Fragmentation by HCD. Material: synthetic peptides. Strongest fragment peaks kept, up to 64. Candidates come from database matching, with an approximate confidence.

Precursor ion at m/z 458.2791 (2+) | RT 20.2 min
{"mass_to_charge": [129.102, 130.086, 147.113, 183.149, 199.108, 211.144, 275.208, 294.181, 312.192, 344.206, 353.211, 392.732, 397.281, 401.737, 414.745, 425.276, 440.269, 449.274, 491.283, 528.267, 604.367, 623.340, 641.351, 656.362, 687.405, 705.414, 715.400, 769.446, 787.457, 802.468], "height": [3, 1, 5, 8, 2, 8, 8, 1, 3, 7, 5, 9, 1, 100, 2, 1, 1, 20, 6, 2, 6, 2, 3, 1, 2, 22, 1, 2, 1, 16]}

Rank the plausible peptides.
LPTLSEKK
Est. probability: 99%

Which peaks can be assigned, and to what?
147.113  y1
275.208  y2
491.283  y4
604.367  y5
705.414  y6
353.211  y6++
802.468  y7
401.737  y7++
211.144  b2
312.192  b3
425.276  b4
641.351  b6
769.446  b7
129.102  y1-H2O
130.086  y1-NH3
687.405  y6-H2O
344.206  y6-H2O++
392.732  y7-H2O++
294.181  b3-H2O
623.340  b6-H2O
183.149  a2
397.281  a4
449.274  precursor-H2O++
199.108  internal PT
528.267  internal PTLSE
656.362  internal PTLSEK